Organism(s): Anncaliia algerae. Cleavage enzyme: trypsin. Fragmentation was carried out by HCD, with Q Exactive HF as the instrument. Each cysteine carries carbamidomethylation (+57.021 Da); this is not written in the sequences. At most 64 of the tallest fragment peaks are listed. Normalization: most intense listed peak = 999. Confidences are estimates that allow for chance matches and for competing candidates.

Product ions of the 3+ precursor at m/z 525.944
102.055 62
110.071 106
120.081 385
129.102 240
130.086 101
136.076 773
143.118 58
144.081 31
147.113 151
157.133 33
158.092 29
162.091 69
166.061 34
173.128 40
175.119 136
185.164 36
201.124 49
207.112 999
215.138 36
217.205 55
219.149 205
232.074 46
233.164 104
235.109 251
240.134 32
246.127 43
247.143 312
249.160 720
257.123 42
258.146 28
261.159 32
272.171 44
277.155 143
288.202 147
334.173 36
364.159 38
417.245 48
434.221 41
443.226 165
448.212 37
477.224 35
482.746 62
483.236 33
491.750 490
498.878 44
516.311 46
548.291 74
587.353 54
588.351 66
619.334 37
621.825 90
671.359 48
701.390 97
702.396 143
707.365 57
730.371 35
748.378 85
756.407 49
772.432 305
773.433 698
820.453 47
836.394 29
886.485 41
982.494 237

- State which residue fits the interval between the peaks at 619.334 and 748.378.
  Spacing 129.044 -> glutamate (E), residue mass 129.043.

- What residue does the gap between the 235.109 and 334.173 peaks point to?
  The spacing comes out at 99.064. That corresponds to valine (V), residue mass 99.068.

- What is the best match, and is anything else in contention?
  SFVFLPHETNKEK
How sure: near certain, 99%

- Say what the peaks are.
  y1 147.113; y5 619.334; y6 748.378; y7^2+ 443.226; y8 982.494; y8^2+ 491.750; y9^2+ 548.291; y10^2+ 621.825; y11^2+ 671.359; b2 235.109; b3 334.173; y1-18 129.102; y1-17 130.086; y2-18 258.146; y6-18 730.371; y7-18^2+ 434.221; y8-18^2+ 482.746; y8-17^2+ 483.236; a2 207.112; internal PHE 364.159; Imm-E 102.055; Imm-H 110.071; Imm-F 120.081

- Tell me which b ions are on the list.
  b2 and b3.

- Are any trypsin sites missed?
  Missed sites: 1, after K11.

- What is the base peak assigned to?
  That's a2 at m/z 207.112, in other words the first 2 residues (SF), charge 1+, minus CO.

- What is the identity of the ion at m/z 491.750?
  m/z 491.750 is assigned as y8^2+, that is, the last 8 residues (PHETNKEK), charge 2+.